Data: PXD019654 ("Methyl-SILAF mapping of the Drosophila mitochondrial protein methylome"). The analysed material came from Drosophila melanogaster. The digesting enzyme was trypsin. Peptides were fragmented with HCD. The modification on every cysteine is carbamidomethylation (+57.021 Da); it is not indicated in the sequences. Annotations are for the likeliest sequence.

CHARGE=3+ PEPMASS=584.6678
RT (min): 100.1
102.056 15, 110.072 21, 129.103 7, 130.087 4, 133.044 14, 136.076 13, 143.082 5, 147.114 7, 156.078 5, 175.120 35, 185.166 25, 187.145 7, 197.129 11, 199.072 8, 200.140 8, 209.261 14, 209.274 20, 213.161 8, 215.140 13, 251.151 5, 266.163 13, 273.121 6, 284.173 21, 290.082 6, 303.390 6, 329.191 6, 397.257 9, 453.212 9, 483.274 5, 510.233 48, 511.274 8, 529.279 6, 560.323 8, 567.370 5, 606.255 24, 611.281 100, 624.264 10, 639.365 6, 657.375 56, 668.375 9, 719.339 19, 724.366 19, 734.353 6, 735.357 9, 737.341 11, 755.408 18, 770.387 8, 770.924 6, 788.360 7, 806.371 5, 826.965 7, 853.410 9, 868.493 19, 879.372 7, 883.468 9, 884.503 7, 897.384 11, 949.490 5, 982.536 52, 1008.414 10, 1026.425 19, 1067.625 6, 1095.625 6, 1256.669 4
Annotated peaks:
  147.114 y1
  284.173 y2
  397.257 y3
  560.323 y4
  657.375 y5
  329.191 y5^2+
  884.503 y7
  826.965 y14^2+
  213.161 b2
  668.375 b6
  755.408 b7
  868.493 b8
  982.536 b9
  1095.625 b10
  129.103 y1-H2O
  130.087 y1-NH3
  266.163 y2-H2O
  185.166 a2
  1067.625 a10
  110.072 imm(H)
  136.076 imm(Y)
Putative peptide: VLSRPDSLNLPYLHK
Certainty: very high, 99%
Elemental formula: C80H130N22O22
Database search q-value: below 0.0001
Source protein: Prohibitin (Phb2, A8DYI6)
Taxon: Drosophila melanogaster
Neutral mass: 1750.982 Da
Order not shown by the fragments: S3-D6
Probably mixed in: ELEHDLCEITGYDR [z=3] - y1 175.120, y3 453.212, y4 510.233, y5 611.281, b5 624.264, y6 724.366, y7 853.410, b7 897.384, b8 1026.425